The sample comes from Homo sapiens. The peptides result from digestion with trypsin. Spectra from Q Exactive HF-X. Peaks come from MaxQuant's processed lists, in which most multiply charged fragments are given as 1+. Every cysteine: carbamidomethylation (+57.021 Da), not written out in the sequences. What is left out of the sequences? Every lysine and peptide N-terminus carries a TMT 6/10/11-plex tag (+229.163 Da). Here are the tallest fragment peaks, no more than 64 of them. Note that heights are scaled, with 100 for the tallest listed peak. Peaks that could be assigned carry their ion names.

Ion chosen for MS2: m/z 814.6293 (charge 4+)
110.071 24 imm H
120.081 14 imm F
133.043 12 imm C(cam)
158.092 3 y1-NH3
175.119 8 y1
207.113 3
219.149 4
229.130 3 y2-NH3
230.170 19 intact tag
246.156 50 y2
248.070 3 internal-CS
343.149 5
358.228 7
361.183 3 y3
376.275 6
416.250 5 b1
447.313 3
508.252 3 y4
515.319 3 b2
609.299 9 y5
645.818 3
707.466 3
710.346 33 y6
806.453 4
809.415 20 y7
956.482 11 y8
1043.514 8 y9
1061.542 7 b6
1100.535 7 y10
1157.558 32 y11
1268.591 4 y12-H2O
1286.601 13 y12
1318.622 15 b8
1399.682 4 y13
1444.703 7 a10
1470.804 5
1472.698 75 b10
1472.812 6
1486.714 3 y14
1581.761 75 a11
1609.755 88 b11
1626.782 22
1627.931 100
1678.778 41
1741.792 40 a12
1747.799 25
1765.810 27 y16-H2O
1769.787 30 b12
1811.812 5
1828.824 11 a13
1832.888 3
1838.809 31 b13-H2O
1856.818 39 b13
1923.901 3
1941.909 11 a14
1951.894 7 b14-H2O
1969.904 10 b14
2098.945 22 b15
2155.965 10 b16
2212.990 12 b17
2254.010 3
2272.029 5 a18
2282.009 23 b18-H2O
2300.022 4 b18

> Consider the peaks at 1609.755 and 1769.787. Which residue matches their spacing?
The peaks are 160.032 apart, matching cysteine (C) with carbamidomethylation with residue mass 160.031.

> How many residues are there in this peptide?
26 residues in total.

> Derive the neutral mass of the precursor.
The neutral mass is 3254.488 Da, from (m/z − 1.00728) × 4.

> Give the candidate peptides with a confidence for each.
1. WVCTERPCPGHCSLEGGSFVTTFDAR (confidence 99%)

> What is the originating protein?
Mucin-6 (MUC6, Q6W4X9), residues 386 to 411.

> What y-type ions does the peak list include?
y1, y2, y3, y4, y5, y6, y7, y8, y9, y10, y11, y12, y13 and y14.